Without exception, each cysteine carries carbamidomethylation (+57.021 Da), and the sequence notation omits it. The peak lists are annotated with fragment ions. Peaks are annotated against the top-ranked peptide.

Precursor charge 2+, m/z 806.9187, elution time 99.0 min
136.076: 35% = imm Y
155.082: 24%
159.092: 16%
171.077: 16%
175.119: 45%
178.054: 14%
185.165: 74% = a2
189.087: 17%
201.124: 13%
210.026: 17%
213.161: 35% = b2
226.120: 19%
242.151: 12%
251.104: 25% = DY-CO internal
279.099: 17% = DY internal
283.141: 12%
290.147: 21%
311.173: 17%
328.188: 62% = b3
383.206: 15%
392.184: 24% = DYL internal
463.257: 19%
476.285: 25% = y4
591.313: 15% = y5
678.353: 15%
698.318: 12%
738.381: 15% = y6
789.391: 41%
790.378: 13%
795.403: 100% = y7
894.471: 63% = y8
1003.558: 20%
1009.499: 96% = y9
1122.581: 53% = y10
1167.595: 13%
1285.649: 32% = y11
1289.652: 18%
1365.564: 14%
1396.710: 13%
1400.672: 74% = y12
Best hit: LVDYLDVGFDTTRV, high
Chemical formula: C73H113N17O24
Precursor error: +5.2 ppm
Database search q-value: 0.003
Source protein: Collagen alpha-3(VI) chain (COL6A3, P12111)
Protein positions: 1258-1271
Species: Homo sapiens
Order taken from the database: L1-V2, T11-V14

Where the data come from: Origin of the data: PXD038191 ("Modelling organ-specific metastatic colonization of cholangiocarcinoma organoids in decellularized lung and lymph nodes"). The material is from Homo sapiens. The sample: material: decellularized lung tissue. Protease for the digest: trypsin. Run on Orbitrap Fusion Lumos, fragmented with HCD.